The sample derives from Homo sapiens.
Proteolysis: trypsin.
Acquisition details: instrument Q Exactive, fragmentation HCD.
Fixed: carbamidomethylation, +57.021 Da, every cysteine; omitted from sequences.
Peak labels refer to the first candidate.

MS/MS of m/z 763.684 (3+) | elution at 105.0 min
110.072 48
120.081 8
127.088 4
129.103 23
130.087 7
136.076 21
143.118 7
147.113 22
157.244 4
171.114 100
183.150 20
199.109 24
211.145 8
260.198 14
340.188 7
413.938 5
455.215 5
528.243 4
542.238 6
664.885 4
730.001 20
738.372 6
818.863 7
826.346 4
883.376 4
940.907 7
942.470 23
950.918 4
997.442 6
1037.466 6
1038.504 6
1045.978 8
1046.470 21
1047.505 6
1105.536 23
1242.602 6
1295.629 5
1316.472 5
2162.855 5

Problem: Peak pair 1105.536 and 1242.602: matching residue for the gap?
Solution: The spacing comes out at 137.066. That corresponds to histidine (H), residue mass 137.059.

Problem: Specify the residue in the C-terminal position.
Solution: The residue is lysine (K).

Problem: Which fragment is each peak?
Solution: 110.07 = H immonium, 120.08 = F immonium, 129.10 = y1-H2O, 130.09 = y1-NH3, 136.08 = Y immonium, 147.11 = y1, 171.11 = a2, 183.15 = internal PL-CO, 199.11 = b2, 211.15 = internal PL, 260.20 = y2, 340.19 = internal PLE, 455.22 = internal PLED, 730.00 = y18^3+, 738.37 = y6, 818.86 = y13^2+, 940.91 = y15^2+, 942.47 = y8, 997.44 = y16^2+, 1037.47 = y17-NH3^2+, 1045.98 = y17^2+, 1105.54 = y9, 1242.60 = y10

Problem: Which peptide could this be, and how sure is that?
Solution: TPPLEDSCFHYGFNSNYLK
Reliability: 0.99